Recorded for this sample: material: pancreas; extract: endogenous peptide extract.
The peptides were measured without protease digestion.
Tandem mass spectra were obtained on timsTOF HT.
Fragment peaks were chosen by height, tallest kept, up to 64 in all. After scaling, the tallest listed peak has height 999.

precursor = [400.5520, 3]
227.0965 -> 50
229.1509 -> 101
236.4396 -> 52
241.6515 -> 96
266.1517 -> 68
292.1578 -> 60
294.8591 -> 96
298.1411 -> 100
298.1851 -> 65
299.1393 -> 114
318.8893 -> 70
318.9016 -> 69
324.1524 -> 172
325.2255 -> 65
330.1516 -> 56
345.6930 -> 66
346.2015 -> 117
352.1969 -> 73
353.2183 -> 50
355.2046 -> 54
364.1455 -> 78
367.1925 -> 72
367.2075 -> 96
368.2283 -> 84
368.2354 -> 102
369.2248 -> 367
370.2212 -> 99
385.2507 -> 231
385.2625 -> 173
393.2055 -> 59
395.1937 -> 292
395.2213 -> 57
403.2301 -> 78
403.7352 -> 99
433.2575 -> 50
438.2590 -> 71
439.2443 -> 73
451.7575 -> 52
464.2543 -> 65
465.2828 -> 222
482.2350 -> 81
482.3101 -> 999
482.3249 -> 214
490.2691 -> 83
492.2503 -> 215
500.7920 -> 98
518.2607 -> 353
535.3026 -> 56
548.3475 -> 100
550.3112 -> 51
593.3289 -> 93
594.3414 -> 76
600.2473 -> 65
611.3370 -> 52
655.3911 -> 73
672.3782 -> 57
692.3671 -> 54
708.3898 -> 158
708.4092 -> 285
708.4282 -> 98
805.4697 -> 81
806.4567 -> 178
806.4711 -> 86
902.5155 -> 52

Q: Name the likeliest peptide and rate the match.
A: AEPPPPEPPRI [0.99]

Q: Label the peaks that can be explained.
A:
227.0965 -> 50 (?)
229.1509 -> 101 (?)
236.4396 -> 52 (?)
241.6515 -> 96 (?)
266.1517 -> 68 (?)
292.1578 -> 60 (?)
294.8591 -> 96 (?)
298.1411 -> 100 (b3)
298.1851 -> 65 (?)
299.1393 -> 114 (?)
318.8893 -> 70 (?)
318.9016 -> 69 (?)
324.1524 -> 172 (?)
325.2255 -> 65 (?)
330.1516 -> 56 (?)
345.6930 -> 66 (?)
346.2015 -> 117 (?)
352.1969 -> 73 (?)
353.2183 -> 50 (?)
355.2046 -> 54 (?)
364.1455 -> 78 (?)
367.1925 -> 72 (?)
367.2075 -> 96 (?)
368.2283 -> 84 (y3-NH3)
368.2354 -> 102 (?)
369.2248 -> 367 (?)
370.2212 -> 99 (?)
385.2507 -> 231 (y3)
385.2625 -> 173 (?)
393.2055 -> 59 (?)
395.1937 -> 292 (b4)
395.2213 -> 57 (?)
403.2301 -> 78 (y7^2)
403.7352 -> 99 (?)
433.2575 -> 50 (?)
438.2590 -> 71 (?)
439.2443 -> 73 (?)
451.7575 -> 52 (y8^2)
464.2543 -> 65 (a5)
465.2828 -> 222 (y4-NH3)
482.2350 -> 81 (?)
482.3101 -> 999 (y4)
482.3249 -> 214 (?)
490.2691 -> 83 (?)
492.2503 -> 215 (b5)
500.7920 -> 98 (?)
518.2607 -> 353 (int. PPPPE)
535.3026 -> 56 (?)
548.3475 -> 100 (?)
550.3112 -> 51 (?)
593.3289 -> 93 (y5-H2O)
594.3414 -> 76 (?)
600.2473 -> 65 (?)
611.3370 -> 52 (?)
655.3911 -> 73 (?)
672.3782 -> 57 (?)
692.3671 -> 54 (?)
708.3898 -> 158 (?)
708.4092 -> 285 (y6)
708.4282 -> 98 (?)
805.4697 -> 81 (y7)
806.4567 -> 178 (?)
806.4711 -> 86 (?)
902.5155 -> 52 (y8)

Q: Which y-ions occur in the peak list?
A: y3, y4, y6, y7 and y8.